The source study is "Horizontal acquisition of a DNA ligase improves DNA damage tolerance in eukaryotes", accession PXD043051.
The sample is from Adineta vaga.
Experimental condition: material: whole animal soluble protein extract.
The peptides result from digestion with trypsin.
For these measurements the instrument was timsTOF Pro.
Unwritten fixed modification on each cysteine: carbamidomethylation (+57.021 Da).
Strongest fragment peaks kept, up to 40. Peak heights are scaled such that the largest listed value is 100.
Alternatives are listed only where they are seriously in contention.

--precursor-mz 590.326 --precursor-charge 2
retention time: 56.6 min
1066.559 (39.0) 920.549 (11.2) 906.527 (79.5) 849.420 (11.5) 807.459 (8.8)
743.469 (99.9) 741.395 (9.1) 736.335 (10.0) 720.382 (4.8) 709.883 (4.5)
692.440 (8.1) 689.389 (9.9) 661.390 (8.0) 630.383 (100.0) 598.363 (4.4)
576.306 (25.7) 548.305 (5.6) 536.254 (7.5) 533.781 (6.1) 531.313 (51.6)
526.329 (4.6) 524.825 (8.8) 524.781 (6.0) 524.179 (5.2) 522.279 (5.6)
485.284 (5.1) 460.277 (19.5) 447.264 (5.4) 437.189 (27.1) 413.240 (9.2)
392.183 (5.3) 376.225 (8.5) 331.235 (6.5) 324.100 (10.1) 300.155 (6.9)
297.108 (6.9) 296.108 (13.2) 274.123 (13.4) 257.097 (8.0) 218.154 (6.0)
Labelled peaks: 218.154 (y_2); 331.235 (y_3); 460.277 (y_4); 531.313 (y_5); 630.383 (y_6); 743.469 (y_7); 906.527 (y_8); 1066.559 (y_9); 533.781 (y_9++); 274.123 (b_2); 437.189 (b_3); 720.382 (b_6); 849.420 (b_7); 524.781 (y_9-H2O++); 296.108 (internal-CY-CO); 300.155 (internal-VAE); 324.100 (internal-CY); 376.225 (internal-YIV); 413.240 (internal-IVAE); 447.264 (internal-YIVA); 536.254 (internal-CYIV)
Best hit: ICYIVAELAK (very strong)
Mods: only the fixed ones; Chemical formula: C54H90N12O15S; Monoisotopic mass: 1178.6369 Da; Neutral mass: 1178.637 Da